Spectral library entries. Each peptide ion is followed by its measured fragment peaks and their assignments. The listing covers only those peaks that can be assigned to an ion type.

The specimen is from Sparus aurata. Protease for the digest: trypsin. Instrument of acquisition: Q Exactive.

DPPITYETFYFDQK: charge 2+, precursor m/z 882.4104
129.102=80 y(1)-H2O
130.086=21 y(1)-NH3
136.075=68 imm(Y)
147.112=42 y(1)
183.148=47 internal PI-CO
185.091=100 a(2)
211.143=22 internal PI
213.086=68 b(2)
249.122=25 internal TF
258.144=26 y(2)-NH3
275.170=25 y(2)
292.127=33 b(3)-H2O
310.138=72 b(3)
390.196=18 y(3)
519.256=17 y(4)-H2O
537.265=23 y(4)
700.326=23 y(5)
948.437=22 y(7)
1077.479=19 y(8)
1341.595=39 y(10)
1551.732=32 y(12)
Certainty: confident, 99%

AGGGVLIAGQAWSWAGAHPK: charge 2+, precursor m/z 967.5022
147.111=29 y(1)
244.164=25 y(2)
314.180=47 a(5)
342.175=49 b(5)
427.264=42 a(6)
455.259=80 b(6)
568.343=24 b(7)
766.397=19 y(7)
853.425=22 y(8)
1039.505=34 y(9)
1110.541=38 y(10)
1295.620=84 y(12)
1366.660=100 y(13)
1479.735=23 y(14)
1592.818=21 y(15)
Certainty: confident, 99%